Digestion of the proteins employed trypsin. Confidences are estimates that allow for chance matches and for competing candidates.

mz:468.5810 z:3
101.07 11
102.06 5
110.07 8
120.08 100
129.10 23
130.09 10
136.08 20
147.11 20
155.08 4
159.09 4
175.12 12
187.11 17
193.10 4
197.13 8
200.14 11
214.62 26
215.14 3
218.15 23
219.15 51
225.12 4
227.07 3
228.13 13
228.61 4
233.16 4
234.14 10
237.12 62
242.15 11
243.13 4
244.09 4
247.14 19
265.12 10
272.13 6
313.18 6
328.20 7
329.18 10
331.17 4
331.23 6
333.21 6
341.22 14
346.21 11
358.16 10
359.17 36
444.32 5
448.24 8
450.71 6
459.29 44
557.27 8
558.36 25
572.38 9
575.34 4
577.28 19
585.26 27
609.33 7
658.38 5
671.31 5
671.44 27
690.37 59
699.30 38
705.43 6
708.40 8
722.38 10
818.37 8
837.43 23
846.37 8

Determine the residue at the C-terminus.
The residue is lysine (K).

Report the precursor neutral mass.
1402.721 Da, from (m/z − 1.00728) × 3.

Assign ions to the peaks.
101.07 → Q immonium
102.06 → E immonium
120.08 → F immonium
129.10 → y1-H2O
130.09 → y1-NH3
147.11 → y1
200.14 → y2-H2O
218.15 → y2
228.61 → b4^2+
272.13 → b2
313.18 → internal IQA
328.20 → y3-H2O
329.18 → y3-NH3
331.17 → a3
341.22 → internal VIQ
346.21 → y3
359.17 → b3
459.29 → y4
557.27 → a5
558.36 → y5
585.26 → b5
671.31 → a6
699.30 → b6
705.43 → y6
846.37 → b7

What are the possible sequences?
RDSPENFVIQAK, probability 0.99